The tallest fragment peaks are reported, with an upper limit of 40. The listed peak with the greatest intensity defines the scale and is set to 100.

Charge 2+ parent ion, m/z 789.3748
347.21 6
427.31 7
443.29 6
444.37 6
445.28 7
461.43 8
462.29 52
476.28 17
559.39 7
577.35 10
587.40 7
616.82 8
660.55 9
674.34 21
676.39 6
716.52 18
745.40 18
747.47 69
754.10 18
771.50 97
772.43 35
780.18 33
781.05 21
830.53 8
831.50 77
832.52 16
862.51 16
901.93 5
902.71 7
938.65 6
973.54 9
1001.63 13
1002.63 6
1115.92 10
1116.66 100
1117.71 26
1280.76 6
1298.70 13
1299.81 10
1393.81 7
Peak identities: y3 +YNR[Label:13C(6)15N(4)] = 462.29, y4 +D = 577.35, y5 +V = 676.39, y6 +A = 747.47, y7 +D = 862.51, y11 = 1298.70, b5 = 587.40, b6 +E = 716.52, b7 +D = 831.50, b8 +A = 902.71, b9 +V = 1001.63, b10 +D = 1116.66, b12 +YN = 1393.81, y3-NH3 = 445.28, y8-H2O = 973.54, y11-H2O = 1280.76, precursor-H2O^2+ = 780.18, b7 13C = 832.52, b9 13C = 1002.63, b10 13C = 1117.71, y11 13C = 1299.81
First choice: LR[Label:13C(6)15N(4)]SGYEDAVDYNR[Label:13C(6)15N(4)]
Estimated confidence: 0.99
PTMs: a heavy SILAC label on R2 and a heavy SILAC label on R13 | Formula: C54[13C]12H100N12[15N]8O24 | Calculated mass: 1576.7385 Da | Bond coverage: 8 of 12 | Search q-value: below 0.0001 | From protein: 3-hydroxy-3-methylglutaryl coenzyme A synthase (mvaS, A0A0H3KAI2) | Position in protein: 259-271 | Protein's organism: Staphylococcus aureus | Observed mass: 1576.735 Da | Order not fixed by the main ion series: L1-R2, S3-Y5, Y11-N12

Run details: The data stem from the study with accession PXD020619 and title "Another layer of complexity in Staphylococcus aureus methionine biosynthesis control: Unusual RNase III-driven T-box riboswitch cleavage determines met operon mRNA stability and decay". organism=Staphylococcus aureus subsp. aureus str. Newman. Protein digestion was performed with trypsin. Fragment tolerance: 0.5 m/z.